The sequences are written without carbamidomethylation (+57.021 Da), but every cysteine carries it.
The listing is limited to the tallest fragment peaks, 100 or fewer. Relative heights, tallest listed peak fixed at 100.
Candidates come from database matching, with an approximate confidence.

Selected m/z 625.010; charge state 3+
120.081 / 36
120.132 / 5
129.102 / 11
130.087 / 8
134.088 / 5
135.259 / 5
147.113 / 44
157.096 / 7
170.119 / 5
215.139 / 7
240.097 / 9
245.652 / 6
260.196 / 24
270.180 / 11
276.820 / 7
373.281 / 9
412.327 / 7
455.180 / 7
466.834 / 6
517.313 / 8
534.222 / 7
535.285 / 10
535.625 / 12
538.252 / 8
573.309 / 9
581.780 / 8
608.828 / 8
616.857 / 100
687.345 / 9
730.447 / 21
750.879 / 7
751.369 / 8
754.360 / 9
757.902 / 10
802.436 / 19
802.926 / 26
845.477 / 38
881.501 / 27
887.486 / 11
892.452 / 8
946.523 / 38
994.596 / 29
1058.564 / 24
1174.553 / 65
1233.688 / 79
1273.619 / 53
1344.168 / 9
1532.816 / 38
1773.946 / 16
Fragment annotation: 147.113: y1 +K, 260.196: y2 +I, 373.281: y3 +L, 1058.564: y9, 1532.816: y13, 802.436: y14++ +A, 535.285: y14+++, 1773.946: y16 +GI, 887.486: y16++, 157.096: b2 +VG, 270.180: b3 +I, 1174.553: b11, 1273.619: b12 +V, 750.879: b14++ +VQ, 130.087: y1-NH3, 757.902: y13-H2O++, 129.102: a2
Proposed peptide: VGIAHTVHDEDVVQLIK
How sure: confident
Modified residues: none | Monoisotopic mass: 1872.0105 Da | Backbone bonds with an ion: 10 of 16 | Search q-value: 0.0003 | Source protein: Developmentally-regulated GTP-binding protein 2 (LOC113494735, A0A7E5VL06) | Protein's organism: Trichoplusia ni | Precursor neutral mass: 1872.008 Da | Order taken from the database: H5-H8, D9-D11, V13-Q14

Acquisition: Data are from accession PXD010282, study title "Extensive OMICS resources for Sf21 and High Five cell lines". Species in the dataset: Spodoptera frugiperda and Trichoplusia ni. Experimental condition: strain: High Five; material: cells; extract: tryptic peptides, high pH reversed-phase prefractionated; method: MaxQuant Andromeda peak list, HCD FTMS. Digested with trypsin. Fragment m/z values are singly charged equivalents where a charge could be assigned, and as recorded otherwise.